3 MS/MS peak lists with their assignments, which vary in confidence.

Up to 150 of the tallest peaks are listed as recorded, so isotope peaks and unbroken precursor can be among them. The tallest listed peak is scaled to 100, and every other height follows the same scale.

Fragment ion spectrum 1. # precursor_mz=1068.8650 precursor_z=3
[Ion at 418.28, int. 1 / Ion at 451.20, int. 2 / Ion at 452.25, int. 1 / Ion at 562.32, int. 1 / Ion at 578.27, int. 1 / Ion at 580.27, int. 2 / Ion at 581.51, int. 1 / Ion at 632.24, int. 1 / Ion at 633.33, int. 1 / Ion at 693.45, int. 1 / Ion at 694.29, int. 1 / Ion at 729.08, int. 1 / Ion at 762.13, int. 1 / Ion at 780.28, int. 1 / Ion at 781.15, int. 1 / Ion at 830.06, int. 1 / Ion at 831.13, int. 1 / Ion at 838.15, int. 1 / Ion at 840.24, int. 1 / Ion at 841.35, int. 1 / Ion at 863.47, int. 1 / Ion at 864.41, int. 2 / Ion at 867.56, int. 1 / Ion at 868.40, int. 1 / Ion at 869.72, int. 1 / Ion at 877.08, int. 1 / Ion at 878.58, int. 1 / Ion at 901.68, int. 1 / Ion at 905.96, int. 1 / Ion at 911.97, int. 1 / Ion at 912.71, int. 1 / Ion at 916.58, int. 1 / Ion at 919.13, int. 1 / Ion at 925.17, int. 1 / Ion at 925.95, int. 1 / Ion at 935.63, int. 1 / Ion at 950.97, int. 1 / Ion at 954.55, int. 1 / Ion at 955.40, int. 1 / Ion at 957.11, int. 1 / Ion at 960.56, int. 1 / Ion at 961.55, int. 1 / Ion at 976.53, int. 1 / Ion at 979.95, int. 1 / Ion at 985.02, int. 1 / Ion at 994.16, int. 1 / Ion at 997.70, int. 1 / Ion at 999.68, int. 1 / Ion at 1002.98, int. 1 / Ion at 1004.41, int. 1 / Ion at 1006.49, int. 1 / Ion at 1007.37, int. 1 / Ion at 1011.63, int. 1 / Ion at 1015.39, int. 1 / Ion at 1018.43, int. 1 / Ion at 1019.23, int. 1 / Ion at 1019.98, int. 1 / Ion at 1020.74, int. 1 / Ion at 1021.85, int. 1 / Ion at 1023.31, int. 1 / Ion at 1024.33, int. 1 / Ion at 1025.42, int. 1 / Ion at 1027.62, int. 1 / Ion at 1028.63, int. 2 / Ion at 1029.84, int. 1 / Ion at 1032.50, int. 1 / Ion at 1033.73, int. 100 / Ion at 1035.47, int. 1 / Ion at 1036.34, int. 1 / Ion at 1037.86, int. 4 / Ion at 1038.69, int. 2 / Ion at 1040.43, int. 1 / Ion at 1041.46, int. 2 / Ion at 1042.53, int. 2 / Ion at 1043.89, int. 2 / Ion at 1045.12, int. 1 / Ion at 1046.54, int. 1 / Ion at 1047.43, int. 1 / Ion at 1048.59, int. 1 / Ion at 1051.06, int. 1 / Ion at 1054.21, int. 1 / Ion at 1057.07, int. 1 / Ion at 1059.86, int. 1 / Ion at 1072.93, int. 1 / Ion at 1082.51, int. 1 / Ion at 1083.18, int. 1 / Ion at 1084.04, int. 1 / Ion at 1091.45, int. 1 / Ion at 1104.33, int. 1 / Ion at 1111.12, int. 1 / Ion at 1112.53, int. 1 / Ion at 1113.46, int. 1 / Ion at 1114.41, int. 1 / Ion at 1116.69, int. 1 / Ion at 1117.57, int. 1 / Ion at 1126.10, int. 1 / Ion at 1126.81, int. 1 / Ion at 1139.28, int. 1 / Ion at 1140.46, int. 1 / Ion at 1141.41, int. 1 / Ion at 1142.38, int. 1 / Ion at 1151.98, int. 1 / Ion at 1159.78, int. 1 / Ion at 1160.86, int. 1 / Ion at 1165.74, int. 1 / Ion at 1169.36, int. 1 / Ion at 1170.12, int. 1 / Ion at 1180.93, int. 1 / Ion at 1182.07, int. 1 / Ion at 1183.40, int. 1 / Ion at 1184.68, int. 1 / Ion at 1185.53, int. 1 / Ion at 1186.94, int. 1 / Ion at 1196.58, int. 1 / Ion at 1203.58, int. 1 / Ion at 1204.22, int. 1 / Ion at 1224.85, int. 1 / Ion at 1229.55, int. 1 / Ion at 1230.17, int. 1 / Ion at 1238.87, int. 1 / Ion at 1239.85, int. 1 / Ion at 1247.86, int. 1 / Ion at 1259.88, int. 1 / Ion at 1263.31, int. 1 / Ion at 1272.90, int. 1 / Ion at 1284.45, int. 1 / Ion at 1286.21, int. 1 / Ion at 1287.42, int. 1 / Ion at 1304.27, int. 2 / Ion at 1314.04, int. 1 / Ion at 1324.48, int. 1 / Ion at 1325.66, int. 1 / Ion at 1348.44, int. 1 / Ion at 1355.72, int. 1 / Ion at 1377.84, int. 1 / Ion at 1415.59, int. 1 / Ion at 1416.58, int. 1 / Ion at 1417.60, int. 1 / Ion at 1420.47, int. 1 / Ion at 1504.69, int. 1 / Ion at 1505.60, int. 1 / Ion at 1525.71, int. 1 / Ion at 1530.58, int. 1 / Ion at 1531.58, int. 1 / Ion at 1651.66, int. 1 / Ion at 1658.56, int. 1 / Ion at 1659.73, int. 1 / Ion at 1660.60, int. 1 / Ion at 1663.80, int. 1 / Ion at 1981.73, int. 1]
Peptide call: (tmtpro)-LC(cam)YVALDFEQEM(ox)AMAASSSSLEK(tmtpro) (prob. 0.45); alternatively (tmtpro)-LC(cam)YVALDFEQEMAM(ox)AASSSSLEK(tmtpro) (prob. 0.45)
The peaks do not settle the modification site.
Source protein: POTE ankyrin domain family member I (POTEI, P0CG38)
Ion assignments, assuming the first:
- 580.27: y2
- 1033.73: y16++
- 1037.86: b15-H2O++

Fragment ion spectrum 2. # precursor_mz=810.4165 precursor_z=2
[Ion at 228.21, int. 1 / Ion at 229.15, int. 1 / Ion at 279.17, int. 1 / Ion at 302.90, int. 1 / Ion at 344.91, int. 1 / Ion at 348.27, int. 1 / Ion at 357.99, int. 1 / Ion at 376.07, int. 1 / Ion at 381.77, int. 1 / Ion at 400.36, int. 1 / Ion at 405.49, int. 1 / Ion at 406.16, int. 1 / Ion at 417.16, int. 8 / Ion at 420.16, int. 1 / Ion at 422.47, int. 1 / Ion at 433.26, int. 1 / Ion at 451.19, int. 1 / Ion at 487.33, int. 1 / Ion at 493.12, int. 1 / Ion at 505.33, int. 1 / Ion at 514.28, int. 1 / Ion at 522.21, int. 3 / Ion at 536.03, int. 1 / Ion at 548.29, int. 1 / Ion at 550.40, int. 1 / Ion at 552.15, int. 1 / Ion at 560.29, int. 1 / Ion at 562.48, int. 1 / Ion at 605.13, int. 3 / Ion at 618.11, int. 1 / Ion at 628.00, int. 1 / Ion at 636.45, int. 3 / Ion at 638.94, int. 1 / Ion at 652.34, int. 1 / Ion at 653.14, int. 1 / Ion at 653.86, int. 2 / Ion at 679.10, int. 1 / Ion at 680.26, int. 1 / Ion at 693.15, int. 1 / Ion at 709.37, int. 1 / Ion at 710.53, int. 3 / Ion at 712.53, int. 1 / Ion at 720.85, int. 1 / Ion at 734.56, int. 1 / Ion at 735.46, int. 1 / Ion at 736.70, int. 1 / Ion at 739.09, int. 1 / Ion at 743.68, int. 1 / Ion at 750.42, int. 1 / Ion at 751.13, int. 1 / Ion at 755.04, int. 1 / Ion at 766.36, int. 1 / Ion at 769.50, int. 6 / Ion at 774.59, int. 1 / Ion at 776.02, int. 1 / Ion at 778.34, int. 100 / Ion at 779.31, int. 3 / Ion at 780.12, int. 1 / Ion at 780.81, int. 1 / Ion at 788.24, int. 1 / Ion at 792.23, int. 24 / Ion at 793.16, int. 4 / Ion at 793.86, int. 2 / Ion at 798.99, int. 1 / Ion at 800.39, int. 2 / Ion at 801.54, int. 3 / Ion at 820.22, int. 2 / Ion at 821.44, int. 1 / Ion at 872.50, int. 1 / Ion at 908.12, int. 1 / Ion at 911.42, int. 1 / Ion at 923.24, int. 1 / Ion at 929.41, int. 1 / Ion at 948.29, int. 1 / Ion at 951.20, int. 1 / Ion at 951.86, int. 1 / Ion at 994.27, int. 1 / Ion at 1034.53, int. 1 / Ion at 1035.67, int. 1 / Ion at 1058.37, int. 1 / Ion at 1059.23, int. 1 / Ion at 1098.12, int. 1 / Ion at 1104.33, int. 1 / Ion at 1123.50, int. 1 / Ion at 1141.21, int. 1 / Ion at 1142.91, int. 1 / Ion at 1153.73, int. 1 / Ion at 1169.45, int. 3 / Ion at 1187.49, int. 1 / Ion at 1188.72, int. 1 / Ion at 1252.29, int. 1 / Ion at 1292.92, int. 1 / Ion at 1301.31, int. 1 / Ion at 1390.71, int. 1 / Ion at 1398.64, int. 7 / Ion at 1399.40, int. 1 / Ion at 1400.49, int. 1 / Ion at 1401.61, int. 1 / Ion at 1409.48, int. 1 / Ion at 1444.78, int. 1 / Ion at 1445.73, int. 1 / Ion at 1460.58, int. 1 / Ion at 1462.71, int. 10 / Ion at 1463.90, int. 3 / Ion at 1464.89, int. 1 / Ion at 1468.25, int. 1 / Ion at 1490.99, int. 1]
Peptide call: (tmtpro)-QEEEM(ox)MAK(tmtpro) (prob. 0.55); alternatively (tmtpro)-QEEEMM(ox)AK(tmtpro) (prob. 0.35)
The peaks do not settle the modification site.
Source protein: Myosin-9 (MYH9, P35579)
Ion assignments, assuming the first:
- 522.21: y2
- 636.45: y3-NH3
- 792.23: a4
- 801.54: p-H2O++
- 820.22: b4

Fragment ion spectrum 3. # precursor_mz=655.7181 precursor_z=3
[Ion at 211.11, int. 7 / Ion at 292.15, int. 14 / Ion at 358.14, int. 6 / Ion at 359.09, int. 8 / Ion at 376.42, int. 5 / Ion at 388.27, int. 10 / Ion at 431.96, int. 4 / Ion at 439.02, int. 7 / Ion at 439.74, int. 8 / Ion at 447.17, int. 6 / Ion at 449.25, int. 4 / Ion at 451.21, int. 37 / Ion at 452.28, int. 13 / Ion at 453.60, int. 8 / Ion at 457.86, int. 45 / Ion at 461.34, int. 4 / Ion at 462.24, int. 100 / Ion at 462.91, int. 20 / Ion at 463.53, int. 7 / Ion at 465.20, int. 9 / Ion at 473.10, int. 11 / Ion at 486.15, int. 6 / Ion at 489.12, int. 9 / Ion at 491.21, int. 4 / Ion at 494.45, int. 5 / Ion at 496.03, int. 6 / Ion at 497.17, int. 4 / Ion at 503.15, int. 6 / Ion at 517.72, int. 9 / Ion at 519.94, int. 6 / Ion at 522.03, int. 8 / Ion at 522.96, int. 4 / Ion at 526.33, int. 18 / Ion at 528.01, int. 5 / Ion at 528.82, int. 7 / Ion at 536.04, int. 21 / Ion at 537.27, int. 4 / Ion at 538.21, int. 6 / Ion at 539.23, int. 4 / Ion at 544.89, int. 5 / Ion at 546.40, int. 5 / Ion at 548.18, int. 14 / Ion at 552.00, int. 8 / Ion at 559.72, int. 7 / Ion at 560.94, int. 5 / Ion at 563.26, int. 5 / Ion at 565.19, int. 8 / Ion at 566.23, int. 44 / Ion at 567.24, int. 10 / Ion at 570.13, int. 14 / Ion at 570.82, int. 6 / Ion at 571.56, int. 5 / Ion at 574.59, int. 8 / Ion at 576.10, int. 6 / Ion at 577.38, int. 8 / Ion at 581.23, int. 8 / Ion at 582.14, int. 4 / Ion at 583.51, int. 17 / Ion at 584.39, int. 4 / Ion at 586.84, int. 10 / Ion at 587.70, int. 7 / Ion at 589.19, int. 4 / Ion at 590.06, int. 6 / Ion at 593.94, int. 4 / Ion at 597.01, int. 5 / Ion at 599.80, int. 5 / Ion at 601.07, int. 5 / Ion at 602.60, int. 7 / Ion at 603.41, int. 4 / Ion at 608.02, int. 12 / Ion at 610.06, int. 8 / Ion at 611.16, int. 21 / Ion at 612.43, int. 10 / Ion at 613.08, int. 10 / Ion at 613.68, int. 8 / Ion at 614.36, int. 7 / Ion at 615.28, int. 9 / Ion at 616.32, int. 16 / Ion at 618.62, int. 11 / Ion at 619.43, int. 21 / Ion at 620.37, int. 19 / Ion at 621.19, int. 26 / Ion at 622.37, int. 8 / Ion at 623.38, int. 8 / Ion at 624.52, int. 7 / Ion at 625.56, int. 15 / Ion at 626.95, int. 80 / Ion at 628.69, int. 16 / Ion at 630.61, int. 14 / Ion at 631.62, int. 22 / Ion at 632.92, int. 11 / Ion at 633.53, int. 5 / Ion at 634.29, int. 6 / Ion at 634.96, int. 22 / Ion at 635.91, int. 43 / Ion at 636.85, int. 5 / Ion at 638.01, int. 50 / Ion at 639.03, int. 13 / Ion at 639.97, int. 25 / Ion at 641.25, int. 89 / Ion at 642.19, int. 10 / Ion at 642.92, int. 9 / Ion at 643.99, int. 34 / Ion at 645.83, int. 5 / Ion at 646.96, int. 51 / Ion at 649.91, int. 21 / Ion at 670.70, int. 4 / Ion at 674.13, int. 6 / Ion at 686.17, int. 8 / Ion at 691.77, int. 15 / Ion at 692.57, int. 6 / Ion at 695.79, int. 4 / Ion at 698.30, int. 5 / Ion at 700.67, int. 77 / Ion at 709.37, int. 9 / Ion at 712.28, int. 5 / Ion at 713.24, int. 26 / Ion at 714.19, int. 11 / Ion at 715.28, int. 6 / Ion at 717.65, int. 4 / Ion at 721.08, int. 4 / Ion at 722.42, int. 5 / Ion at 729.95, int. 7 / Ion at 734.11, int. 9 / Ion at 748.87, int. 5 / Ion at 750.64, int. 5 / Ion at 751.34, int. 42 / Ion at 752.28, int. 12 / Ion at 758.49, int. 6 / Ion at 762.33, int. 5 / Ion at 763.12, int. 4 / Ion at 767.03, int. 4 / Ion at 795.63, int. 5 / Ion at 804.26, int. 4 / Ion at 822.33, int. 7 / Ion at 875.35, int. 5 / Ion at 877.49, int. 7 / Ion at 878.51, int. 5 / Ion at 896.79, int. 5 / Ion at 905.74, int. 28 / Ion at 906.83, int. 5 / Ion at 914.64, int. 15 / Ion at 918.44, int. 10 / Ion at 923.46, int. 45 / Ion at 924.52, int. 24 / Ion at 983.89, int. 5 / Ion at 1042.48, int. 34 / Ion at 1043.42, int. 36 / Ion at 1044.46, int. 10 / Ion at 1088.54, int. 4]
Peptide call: (tmtpro)-YAVLYQPLFDK(tmtpro) (prob. 0.85)
PTMs: a TMTpro tag on the N-terminus and a TMTpro tag on K11 | Backbone bonds with an ion: 7 of 10 | Source protein: Nucleosome assembly protein 1-like 1 (NAP1L1, P55209) | Residues the ladder does not order: Y1-L4
Ion assignments:
- 451.21: y1
- 452.28: y1 iso1
- 457.86: b5++
- 462.24: y5++
- 526.33: y6++
- 548.18: y2-H2O
- 566.23: y2
- 567.24: y2 iso1
- 570.13: b7++
- 608.02: y7++
- 626.95: b8++
- 649.91: p-H2O+++
- 700.67: b9++
- 713.24: y3
- 714.19: y3 iso1
- 751.34: b4
- 752.28: b4 iso1
- 923.46: y5
- 924.52: y5 iso1
- 1042.48: b6

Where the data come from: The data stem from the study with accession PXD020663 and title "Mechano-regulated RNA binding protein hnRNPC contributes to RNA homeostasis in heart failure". Taxonomy: Homo sapiens. The study asks how extracellular matrix remodelling in heart failure changes the RNA-binding protein hnRNPC, its localisation to the sarcomeric Z-disk, and alternative splicing. The proteomics part uses hnRNPC immunoprecipitation and TMT-labelled quantitative proteomics. The proteins were cleaved with trypsin. The spectra come from Orbitrap Fusion Lumos, and fragmentation was by CID. Expect fragment mass errors of up to 0.5 m/z.